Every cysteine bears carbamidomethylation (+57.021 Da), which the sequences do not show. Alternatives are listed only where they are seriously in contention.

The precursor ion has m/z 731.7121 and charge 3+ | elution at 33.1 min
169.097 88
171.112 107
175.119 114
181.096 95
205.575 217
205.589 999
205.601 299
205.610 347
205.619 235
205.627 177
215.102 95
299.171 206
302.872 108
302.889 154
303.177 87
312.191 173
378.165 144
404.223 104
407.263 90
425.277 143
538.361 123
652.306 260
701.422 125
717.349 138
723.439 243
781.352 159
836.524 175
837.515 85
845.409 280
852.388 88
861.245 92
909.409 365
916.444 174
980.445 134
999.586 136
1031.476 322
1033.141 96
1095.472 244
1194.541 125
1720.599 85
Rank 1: IGQPTLLLYVDAGAETM[+15.9949]TQR [99%]
PTMs: oxidation on M17
Elemental formula: C95H157N25O32S
Precursor mass error: -0.1 ppm
Matched intensity: 56%
Bond coverage: 14 of 19
Protein match: Adenylate kinase isoenzyme 1 (Ak1, Q9R0Y5)
Taxon: Mus musculus
Precursor neutral mass: 2192.114 Da
Residues the ladder does not order: I1-G2, P4-L7, T16-M17
Identified fragments: b2 at 171.112 | y1 at 175.119 | b3 at 299.171 | y2 at 303.177 | int PTL at 312.191 | int YVD at 378.165 | y3 at 404.223 | int PTLL at 425.277 | int PTLLL at 538.361 | y5 at 652.306 | int PTLLLY at 701.422 | y6-CH4SO at 717.349 | b7 at 723.439 | y6 at 781.352 | b8 at 836.524 | y8-CH4SO at 845.409 | y7 at 852.388 | y8 at 909.409 | y9-CH4SO at 916.444 | y9 at 980.445 | b9 at 999.586 | y10-CH4SO at 1031.476 | y10 at 1095.472 | y11 at 1194.541

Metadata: The sample derives from Mus musculus. Conditions of this sample: treatment: IgG control pull-down. For digestion, trypsin was used. Mass spectrometer: Q Exactive. Fragmentation method: HCD.